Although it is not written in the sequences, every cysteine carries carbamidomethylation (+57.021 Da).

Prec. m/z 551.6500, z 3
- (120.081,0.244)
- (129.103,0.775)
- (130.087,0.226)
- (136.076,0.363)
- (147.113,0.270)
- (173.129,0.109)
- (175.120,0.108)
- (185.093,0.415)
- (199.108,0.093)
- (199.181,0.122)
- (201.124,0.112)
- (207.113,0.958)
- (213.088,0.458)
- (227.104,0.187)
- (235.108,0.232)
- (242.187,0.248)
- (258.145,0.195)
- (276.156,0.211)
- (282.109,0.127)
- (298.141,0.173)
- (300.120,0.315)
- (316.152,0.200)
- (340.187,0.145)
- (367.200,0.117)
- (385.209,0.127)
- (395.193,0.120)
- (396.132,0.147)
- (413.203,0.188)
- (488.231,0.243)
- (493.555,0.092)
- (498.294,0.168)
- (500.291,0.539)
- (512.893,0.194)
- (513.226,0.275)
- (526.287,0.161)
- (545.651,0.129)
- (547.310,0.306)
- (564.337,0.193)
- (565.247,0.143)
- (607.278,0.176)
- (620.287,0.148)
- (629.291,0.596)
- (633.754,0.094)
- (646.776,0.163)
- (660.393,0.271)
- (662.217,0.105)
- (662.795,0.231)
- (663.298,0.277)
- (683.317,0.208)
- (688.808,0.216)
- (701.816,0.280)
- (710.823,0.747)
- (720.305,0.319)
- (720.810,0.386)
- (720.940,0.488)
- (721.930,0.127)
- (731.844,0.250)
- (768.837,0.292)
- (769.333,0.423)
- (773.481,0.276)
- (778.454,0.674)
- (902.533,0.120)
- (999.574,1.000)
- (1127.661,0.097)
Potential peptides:
* PDSILKPELLSAIEK, 0.90
Calculated mass: 1651.9396 Da
Precursor error: -6.9 ppm
Species: Homo sapiens
Assigned peaks:
147.113  y1 +K
276.156  y2 +E
547.310  y5 +SAI
660.393  y6 +L
773.481  y7 +L
999.574  y9 +PE
500.291  y9++
1127.661  y10 +K
564.337  y10++
720.940  y13++ +SIL
778.454  y14++ +D
213.088  b2 +PD
300.120  b3 +S
413.203  b4 +I
526.287  b5 +L
129.103  y1-H2O
130.087  y1-NH3
258.145  y2-H2O
282.109  b3-H2O
395.193  b4-H2O
185.093  a2
385.209  a4
498.294  a5
545.651  parent-H2O+++
298.141  internal DSI-H2O
316.152  internal DSI
340.187  internal PEL

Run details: The sample comes from Homo sapiens. Precursors were fragmented using HCD.